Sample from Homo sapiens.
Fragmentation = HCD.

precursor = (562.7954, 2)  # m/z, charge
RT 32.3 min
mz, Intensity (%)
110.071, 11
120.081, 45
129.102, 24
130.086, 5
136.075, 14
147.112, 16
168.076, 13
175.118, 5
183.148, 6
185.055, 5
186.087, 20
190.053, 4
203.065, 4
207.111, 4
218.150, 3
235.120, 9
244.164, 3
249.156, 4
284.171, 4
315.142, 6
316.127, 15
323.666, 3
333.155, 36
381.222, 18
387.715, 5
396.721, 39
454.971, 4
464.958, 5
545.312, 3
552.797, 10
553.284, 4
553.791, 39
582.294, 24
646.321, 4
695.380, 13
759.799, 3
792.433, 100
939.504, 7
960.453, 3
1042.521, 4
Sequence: QGFPLSNPHK
Conf.: firm, 99%
Formula: C51H77N15O14
Residues whose order the peaks leave open: Q1-G2, S6-N7
What each peak is: 147.112 -> y1 +K, 284.171 -> y2 +H, 381.222 -> y3 +P, 582.294 -> y5 +SN, 695.380 -> y6 +L, 792.433 -> y7 +P, 396.721 -> y7 2+, 939.504 -> y8 +F, 186.087 -> b2 +QG, 333.155 -> b3 +F, 129.102 -> y1-H2O, 130.086 -> y1-NH3, 387.715 -> y7-H2O 2+, 168.076 -> b2-H2O, 315.142 -> b3-H2O, 316.127 -> b3-NH3, 960.453 -> b9-H2O, 553.791 -> p-H2O 2+, 235.120 -> internal-PH, 110.071 -> immonium H, 120.081 -> immonium F